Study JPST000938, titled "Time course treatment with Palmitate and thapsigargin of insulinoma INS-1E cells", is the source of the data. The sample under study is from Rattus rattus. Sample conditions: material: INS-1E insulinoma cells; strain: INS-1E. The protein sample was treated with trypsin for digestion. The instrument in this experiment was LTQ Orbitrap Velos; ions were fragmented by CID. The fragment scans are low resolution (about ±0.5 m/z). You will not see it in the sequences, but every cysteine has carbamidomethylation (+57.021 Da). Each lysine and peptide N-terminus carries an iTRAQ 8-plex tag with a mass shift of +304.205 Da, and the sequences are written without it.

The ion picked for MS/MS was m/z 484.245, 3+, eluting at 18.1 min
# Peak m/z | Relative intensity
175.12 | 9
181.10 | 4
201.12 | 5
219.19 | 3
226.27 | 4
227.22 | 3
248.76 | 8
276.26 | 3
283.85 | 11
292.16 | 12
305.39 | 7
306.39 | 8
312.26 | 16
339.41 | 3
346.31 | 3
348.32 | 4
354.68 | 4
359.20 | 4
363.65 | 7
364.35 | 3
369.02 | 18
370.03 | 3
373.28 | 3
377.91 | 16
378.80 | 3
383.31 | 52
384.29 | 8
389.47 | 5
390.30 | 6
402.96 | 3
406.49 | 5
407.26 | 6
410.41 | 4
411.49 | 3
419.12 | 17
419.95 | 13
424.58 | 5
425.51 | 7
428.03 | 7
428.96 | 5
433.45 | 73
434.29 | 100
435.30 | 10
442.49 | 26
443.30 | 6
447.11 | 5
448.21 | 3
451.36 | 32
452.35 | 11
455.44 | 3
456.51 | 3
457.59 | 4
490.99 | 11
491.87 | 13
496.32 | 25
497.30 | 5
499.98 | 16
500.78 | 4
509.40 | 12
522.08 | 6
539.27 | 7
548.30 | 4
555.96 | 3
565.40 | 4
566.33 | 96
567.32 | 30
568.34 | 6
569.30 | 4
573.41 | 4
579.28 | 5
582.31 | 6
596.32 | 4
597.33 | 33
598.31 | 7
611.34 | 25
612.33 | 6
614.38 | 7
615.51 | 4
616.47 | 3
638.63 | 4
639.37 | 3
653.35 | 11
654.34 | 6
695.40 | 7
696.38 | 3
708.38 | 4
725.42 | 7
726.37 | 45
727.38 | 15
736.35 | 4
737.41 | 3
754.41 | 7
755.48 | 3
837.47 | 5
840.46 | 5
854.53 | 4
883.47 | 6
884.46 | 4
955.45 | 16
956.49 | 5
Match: EYQDDLAHR
Probability: 0.99
Share of listed intensity explained: 38%
Bond coverage: 8 of 8
Protein: RanBP-type and C3HC4-type zinc finger-containing protein 1 (Rbck1, Q62921)
Protein positions: 411-419
Measured neutral mass: 1449.713 Da
Peaks accounted for: 175.12 = y1; 306.39 = y5^2+; 312.26 = y2; 383.31 = y3; 384.29 = y3 isotope; 434.29 = b1; 435.30 = b1 isotope; 496.32 = y4; 497.30 = y4 isotope; 509.40 = y8^2+; 579.28 = b2-H2O; 597.33 = b2; 598.31 = b2 isotope; 611.34 = y5; 612.33 = y5 isotope; 725.42 = b3; 726.37 = y6; 727.38 = y6 isotope; 840.46 = b4; 955.45 = b5; 956.49 = b5 isotope